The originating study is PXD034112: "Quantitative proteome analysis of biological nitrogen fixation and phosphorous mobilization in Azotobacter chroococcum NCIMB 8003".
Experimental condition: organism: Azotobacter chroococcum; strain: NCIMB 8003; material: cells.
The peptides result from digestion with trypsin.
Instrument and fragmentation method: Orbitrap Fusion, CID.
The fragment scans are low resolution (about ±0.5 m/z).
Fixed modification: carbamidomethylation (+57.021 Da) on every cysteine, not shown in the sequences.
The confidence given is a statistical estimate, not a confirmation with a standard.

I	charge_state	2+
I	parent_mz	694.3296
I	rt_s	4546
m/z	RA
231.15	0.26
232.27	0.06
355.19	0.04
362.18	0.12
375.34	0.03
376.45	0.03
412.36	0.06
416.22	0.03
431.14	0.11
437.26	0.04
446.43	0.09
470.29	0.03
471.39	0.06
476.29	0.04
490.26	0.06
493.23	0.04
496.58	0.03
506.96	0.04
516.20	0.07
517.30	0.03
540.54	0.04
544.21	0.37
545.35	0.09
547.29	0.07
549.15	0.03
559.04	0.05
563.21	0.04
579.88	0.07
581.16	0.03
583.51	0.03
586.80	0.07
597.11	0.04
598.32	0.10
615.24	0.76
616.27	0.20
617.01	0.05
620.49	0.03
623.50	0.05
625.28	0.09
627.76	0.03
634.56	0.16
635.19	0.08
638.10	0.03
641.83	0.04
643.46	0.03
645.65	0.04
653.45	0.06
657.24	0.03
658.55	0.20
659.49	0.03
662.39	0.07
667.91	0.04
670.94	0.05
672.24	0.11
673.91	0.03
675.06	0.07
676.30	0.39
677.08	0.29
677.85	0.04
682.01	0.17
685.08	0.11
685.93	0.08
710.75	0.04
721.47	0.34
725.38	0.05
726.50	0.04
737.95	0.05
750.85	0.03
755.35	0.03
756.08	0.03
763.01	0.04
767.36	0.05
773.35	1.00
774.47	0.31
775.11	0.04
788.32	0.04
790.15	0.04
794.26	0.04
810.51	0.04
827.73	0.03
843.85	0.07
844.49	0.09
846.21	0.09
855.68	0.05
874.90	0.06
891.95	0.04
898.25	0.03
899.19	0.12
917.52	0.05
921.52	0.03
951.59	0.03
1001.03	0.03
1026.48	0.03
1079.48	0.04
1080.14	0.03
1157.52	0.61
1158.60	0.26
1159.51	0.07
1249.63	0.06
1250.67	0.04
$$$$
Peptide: (-17.03)-QGFDLAPWKMPD
Match confidence: near certain
PTMs: cyclisation to pyroglutamate on the N-terminus; Theoretical neutral mass: 1386.6278 Da; Explained intensity: 51%; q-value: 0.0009; Measured neutral mass: 1386.645 Da
Assigned peaks: [(231.15, "y(2)+"), (362.18, "y(3)+"), (431.14, "b(4)+"), (490.26, "y(4)+"), (516.20, "a(5)+"), (544.21, "b(5)+"), (545.35, "b(5)+ isotope"), (598.32, "b(6)-NH3+"), (615.24, "b(6)+"), (616.27, "b(6)+ isotope"), (676.30, "y(5)+"), (685.08, "precursor-H2O++"), (755.35, "y(6)-H2O+"), (773.35, "y(6)+"), (774.47, "y(6)+ isotope"), (844.49, "y(7)+"), (1026.48, "b(9)+"), (1157.52, "b(10)+"), (1158.60, "b(10)+ isotope")]